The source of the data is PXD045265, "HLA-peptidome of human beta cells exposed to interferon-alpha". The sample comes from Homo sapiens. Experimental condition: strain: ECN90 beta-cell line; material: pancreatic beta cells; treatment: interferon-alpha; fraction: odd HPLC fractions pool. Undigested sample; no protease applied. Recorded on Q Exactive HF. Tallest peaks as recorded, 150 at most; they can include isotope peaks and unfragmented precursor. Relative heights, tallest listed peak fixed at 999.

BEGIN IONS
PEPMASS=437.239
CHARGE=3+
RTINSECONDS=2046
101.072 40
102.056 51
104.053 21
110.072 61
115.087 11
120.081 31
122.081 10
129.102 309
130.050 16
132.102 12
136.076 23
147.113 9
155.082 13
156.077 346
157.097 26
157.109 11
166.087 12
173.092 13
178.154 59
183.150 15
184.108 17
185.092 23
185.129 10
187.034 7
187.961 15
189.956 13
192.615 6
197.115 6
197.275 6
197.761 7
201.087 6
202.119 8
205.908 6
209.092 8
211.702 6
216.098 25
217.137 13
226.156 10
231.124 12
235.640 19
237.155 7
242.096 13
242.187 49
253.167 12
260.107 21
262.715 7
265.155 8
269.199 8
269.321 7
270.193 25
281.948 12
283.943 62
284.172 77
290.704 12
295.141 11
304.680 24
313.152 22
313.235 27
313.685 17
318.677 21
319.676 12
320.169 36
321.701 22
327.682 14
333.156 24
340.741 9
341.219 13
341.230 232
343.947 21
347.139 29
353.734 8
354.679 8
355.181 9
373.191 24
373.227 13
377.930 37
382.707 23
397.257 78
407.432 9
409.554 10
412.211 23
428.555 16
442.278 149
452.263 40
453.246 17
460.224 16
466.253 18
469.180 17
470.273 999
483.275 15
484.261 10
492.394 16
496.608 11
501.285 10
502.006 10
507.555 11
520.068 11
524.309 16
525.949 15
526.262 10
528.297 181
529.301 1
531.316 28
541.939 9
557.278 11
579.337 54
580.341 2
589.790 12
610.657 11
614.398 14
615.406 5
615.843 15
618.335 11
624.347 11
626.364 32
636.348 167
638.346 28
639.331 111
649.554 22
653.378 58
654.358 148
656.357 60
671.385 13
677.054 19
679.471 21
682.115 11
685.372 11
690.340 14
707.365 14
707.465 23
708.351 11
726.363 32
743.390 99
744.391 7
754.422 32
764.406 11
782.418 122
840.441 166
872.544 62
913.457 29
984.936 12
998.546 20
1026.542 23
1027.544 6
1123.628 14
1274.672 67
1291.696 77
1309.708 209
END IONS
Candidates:
- RLAEPSQMLKH (almost certain)
Elemental formula: C56H96N18O16S | Calculated mass: 1308.6972 Da | Matched intensity: 69% | Bonds covered: 9 of 10 | Protein match: Catenin beta-1 (CTNNB1, P35222) | Measured neutral mass: 1308.695 Da
Peak assignments: 101.072 immonium Q, 102.056 immonium E, 104.053 immonium M, 110.072 immonium H, 156.077 y1, 157.097 internal PS-CO, 173.092 internal AE-CO, 185.092 internal PS, 185.129 internal LA, 201.087 internal AE, 216.098 internal SQ, 235.640 b4^2, 242.187 internal LK, 253.167 b2-NH3, 260.107 internal QM, 270.193 b2, 284.172 y2, 295.141 internal PSQ-H2O, 313.152 internal PSQ, 313.235 a3, 318.677 b6-H2O^2, 320.169 y5-NH3^2, 327.682 b6^2, 341.230 b3, 347.139 internal SQM, 373.191 internal QML, 373.227 internal MLK, 382.707 b7-H2O^2, 397.257 y3, 412.211 y7-NH3^2, 442.278 a4, 452.263 b4-H2O, 453.246 b4-NH3, 460.224 internal SQML, 470.273 b4, 501.285 internal QMLK, 528.297 y4, 529.301 y4 isotope, 557.278 internal PSQML, 626.364 a6, 636.348 b6-H2O, 639.331 y5-NH3, 654.358 b6, 656.357 y5, 685.372 internal PSQMLK, 726.363 y6-NH3, 743.390 y6, 744.391 y6 isotope, 754.422 a7, 764.406 b7-H2O, 782.418 b7, 840.441 y7, 913.457 b8, 998.546 a9, 1026.542 b9, 1027.544 b9 isotope, 1309.708 p